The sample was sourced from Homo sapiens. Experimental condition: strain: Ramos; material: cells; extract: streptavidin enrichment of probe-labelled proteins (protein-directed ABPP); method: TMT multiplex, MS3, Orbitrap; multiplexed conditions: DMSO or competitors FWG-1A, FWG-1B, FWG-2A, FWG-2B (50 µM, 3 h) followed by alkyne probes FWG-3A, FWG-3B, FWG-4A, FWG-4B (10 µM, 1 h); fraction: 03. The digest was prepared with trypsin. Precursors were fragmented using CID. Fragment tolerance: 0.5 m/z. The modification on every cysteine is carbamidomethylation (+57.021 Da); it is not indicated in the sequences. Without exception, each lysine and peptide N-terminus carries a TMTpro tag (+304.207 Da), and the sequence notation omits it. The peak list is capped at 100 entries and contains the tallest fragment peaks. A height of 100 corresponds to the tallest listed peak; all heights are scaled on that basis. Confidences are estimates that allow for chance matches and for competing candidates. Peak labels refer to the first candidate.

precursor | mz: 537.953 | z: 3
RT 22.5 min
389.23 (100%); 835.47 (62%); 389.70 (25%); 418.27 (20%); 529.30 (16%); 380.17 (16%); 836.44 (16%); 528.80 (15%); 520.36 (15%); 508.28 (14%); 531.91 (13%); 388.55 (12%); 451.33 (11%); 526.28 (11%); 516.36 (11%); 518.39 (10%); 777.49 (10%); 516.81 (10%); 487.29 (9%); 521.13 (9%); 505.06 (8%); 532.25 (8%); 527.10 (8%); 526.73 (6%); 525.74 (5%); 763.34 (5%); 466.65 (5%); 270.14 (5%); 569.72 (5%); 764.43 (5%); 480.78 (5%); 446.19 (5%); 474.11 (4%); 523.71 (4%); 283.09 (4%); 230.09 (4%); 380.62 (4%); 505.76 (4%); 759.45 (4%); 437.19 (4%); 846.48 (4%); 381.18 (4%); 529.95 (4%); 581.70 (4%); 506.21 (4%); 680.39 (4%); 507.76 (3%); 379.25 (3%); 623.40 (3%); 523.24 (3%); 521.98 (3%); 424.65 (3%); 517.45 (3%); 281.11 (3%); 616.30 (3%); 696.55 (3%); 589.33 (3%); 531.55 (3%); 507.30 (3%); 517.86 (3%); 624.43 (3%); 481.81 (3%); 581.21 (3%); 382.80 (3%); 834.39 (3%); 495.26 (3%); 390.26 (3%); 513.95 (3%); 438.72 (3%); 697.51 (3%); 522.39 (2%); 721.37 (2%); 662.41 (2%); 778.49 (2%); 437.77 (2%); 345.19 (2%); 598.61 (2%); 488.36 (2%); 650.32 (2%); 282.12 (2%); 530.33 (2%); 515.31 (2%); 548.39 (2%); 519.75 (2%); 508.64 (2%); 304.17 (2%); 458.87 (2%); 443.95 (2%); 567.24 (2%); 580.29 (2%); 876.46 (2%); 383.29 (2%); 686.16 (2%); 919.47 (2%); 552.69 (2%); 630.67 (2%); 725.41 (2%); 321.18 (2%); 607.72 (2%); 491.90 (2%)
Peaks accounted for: 451.33 = y1+, 508.28 = y2+, 623.40 = y3+, 680.39 = y4+, 777.49 = y5+, 389.23 = y5++, 650.32 = b3+, 835.47 = b5+, 418.27 = b5++, 531.91 = precursor-H2O+++, 778.49 = y5+ M+1, 836.44 = b5+ M+1
Sequences that fit:
  ESENAPGDGK [99%]
Modifications: only the fixed ones
Formula: C55[13C]14H112N14[15N]4O25
Explained intensity: 39%
Cleavages seen: 6 of 9
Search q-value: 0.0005
Residues whose order the peaks leave open: E1-E3, N4-A5